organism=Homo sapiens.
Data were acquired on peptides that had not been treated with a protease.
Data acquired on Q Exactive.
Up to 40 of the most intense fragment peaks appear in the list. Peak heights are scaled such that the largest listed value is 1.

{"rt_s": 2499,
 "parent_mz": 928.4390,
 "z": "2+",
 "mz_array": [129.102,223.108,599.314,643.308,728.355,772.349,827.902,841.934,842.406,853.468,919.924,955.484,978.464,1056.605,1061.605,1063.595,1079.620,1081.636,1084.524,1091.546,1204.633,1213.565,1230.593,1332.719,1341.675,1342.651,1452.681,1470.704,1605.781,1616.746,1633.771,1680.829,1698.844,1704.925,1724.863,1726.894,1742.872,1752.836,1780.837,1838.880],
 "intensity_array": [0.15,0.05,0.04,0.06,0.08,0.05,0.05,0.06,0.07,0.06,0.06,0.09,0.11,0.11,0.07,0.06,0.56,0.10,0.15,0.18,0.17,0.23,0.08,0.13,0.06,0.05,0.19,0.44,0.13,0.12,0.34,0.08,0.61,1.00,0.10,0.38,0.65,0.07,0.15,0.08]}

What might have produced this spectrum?
KNENLENLEEKEYFG (firm)

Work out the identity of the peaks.
ion	m/z
y2	223.11
y5	643.31
y6	772.35
b5	599.31
b6	728.36
b7	842.41
b8	955.48
b9	1084.52
b10	1213.57
b11	1341.68
b12	1470.70
b13	1633.77
b14	1780.84
b13-NH3	1616.75
a13	1605.78
a14	1752.84
p-NH3²⁺	919.92

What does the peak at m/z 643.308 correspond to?
The annotation at m/z 643.308 is y5, which stands for the last 5 residues (KEYFG), charge 1+.

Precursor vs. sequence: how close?
Error in ppm: -0.1 (calculated m/z 928.4391).

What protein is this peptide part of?
Glycoprotein integral membrane protein 1 (GINM1, Q9NU53), residues 94 to 108.

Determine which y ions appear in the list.
y2, y5 and y6.